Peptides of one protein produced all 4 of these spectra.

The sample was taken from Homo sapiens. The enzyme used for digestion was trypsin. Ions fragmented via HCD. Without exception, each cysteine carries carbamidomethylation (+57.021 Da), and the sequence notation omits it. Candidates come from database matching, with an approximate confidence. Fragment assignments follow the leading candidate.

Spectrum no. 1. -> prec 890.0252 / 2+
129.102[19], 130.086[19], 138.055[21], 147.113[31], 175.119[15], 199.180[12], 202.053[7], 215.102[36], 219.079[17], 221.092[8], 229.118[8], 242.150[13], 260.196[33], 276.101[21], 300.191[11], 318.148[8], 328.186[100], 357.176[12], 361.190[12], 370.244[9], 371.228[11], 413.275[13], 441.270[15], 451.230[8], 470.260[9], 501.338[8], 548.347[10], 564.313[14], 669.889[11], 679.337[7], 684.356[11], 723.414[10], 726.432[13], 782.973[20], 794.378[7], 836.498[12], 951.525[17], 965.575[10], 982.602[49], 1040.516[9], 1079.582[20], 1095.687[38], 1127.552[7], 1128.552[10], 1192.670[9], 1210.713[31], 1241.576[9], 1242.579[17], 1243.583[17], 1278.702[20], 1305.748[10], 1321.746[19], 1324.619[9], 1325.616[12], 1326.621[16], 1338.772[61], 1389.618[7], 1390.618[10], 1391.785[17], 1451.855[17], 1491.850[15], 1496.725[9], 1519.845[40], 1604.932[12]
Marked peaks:
| m/z | ion |
|---|---|
| 147.11 | y1 +K |
| 260.20 | y2 +I |
| 501.34 | y4 +LQ |
| 982.60 | y8 |
| 1095.69 | y9 +L |
| 548.35 | y9++ |
| 1210.71 | y10 +D |
| 1338.77 | y11 +Q |
| 669.89 | y11++ |
| 1451.86 | y12 +I |
| 726.43 | y12++ |
| 782.97 | y13++ +L |
| 215.10 | b2 +VD |
| 328.19 | b3 +L |
| 441.27 | b4 +I |
| 684.36 | b6 +QD |
| 1278.70 | b11 |
| 1391.79 | b12 +L |
| 1519.85 | b13 +Q |
| 129.10 | y1-H2O |
| 130.09 | y1-NH3 |
| 370.24 | y3-H2O |
| 371.23 | y3-NH3 |
| 965.58 | y8-NH3 |
| 1321.75 | y11-NH3 |
| 300.19 | a3 |
| 413.28 | a4 |
| 1491.85 | a13 |
| 229.12 | internal DL |
| 242.15 | internal IQ |
| 357.18 | internal IQD |
| 470.26 | internal DLIQ |
| 723.41 | internal PRVELQ |
Sequences that fit: {"VDLIQDLPRVELQIK": "99%"}

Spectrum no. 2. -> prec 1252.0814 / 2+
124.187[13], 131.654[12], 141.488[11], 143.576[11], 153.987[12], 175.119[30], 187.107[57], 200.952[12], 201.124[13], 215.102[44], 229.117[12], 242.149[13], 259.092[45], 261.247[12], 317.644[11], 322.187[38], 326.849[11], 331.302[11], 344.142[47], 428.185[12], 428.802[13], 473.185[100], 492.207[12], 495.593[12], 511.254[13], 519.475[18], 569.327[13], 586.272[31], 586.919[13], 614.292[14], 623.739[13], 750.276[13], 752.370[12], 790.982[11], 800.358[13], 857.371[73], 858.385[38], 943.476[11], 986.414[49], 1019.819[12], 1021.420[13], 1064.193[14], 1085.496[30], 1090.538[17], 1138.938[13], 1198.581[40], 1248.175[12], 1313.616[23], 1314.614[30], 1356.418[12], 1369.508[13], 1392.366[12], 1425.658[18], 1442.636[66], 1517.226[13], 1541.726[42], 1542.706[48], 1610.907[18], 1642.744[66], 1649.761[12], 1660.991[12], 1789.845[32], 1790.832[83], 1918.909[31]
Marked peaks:
| m/z | ion |
|---|---|
| 175.12 | y1 +R |
| 322.19 | y2 +F |
| 614.29 | y4 +YE |
| 800.36 | y6 +GE |
| 857.37 | y7 +G |
| 986.41 | y8 +E |
| 1085.50 | y9 +V |
| 1198.58 | y10 +L |
| 1313.62 | y11 +D |
| 1442.64 | y12 +E |
| 1541.73 | y13 +V |
| 1642.74 | y14 +T |
| 1789.85 | y15 +F |
| 215.10 | b2 +DV |
| 344.14 | b3 +E |
| 473.19 | b4 +E |
| 586.27 | b5 +L |
| 187.11 | a2 |
| 201.12 | internal TV |
| 229.12 | internal VE |
| 242.15 | internal LQ |
| 259.09 | internal EE |
| 1314.61 | y11 isotope |
Sequences that fit: {"DVEELQFTVEDLVEGGEYEFR": "99%"}

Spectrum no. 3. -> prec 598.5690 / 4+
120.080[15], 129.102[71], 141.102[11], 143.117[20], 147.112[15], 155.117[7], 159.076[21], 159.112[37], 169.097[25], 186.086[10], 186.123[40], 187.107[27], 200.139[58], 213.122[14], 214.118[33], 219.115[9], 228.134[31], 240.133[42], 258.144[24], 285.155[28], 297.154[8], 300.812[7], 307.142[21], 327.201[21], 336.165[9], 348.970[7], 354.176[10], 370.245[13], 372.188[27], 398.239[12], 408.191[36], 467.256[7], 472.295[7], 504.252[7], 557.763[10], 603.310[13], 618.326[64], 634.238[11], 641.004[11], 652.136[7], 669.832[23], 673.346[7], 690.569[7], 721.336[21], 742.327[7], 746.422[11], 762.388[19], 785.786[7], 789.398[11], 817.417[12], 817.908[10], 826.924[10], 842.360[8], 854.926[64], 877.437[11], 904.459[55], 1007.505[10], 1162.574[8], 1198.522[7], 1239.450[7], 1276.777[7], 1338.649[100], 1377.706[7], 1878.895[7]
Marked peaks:
| m/z | ion |
|---|---|
| 147.11 | y1 +K |
| 307.14 | y2 +C |
| 408.19 | y3 +T |
| 618.33 | y5 +PI |
| 746.42 | y6 +K |
| 1007.51 | y8 +CT |
| 504.25 | y8++ |
| 1338.65 | y11 +PSF |
| 669.83 | y11++ |
| 762.39 | y13++ +GK |
| 854.93 | y15++ +GQ |
| 904.46 | y16++ +V |
| 603.31 | y16+++ |
| 641.00 | y17+++ +I |
| 187.11 | b2 +VS |
| 258.14 | b3 +A |
| 129.10 | y1-H2O |
| 817.42 | y14-H2O++ |
| 817.91 | y14-NH3++ |
| 169.10 | b2-H2O |
| 240.13 | b3-H2O |
| 159.11 | a2 |
| 159.08 | internal SA |
| 186.09 | internal GQ |
| 186.12 | internal GK |
| 200.14 | internal NI-CO |
| 214.12 | internal VN |
| 228.13 | internal NI |
| 285.16 | internal AVN |
| 327.20 | internal VNI |
| 372.19 | internal SAVN |
| 398.24 | internal AVNI |
| 721.34 | internal PSFCTK |
| 120.08 | imm F |
Sequences that fit: {"VSAVNIVGQGKPSFCTKPITCK": "99%"}

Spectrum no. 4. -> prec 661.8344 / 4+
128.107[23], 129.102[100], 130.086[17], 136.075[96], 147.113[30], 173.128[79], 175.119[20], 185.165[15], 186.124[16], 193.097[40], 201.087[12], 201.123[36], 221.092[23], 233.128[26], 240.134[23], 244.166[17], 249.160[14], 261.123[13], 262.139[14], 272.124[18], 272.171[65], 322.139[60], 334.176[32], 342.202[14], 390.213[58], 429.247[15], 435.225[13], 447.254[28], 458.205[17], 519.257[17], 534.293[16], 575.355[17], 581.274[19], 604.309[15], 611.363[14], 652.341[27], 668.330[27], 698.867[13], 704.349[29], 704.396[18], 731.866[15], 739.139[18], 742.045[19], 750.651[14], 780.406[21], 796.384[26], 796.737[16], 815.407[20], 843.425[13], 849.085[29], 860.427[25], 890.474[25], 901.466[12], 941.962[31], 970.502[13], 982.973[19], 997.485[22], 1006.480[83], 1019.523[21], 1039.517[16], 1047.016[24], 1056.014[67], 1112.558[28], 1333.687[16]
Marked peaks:
| m/z | ion |
|---|---|
| 147.11 | y1 +K |
| 262.14 | y2 +D |
| 447.25 | y4 +GK |
| 575.36 | y5 +K |
| 704.40 | y6 +E |
| 890.47 | y7 +W |
| 1019.52 | y8 +E |
| 1333.69 | y11 +GKE |
| 731.87 | y12++ +E |
| 796.38 | y13++ +E |
| 860.43 | y14++ +K |
| 941.96 | y15++ +Y |
| 1006.48 | y16++ +E |
| 1056.01 | y17++ +V |
| 704.35 | y17+++ |
| 1112.56 | y18++ +I |
| 742.05 | y18+++ |
| 815.41 | y20+++ +GY |
| 849.09 | y21+++ +T |
| 201.12 | b2 +VT |
| 534.29 | b5 +GYI |
| 129.10 | y1-H2O |
| 130.09 | y1-NH3 |
| 429.25 | y4-H2O |
| 997.49 | y16-H2O++ |
| 1047.02 | y17-H2O++ |
| 240.13 | b3-H2O |
| 173.13 | a2 |
| 186.12 | internal GK |
| 193.10 | internal GY-CO |
| 221.09 | internal GY |
| 322.14 | internal TGY |
| 334.18 | internal GYI |
| 342.20 | internal IVE |
| 435.23 | internal TGYI |
| 136.08 | imm Y |
Sequences that fit: {"VTGYIVEYKEEGKEEWEKGKDK": "99%"}

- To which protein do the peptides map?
  Titin (TTN, Q8WZ42).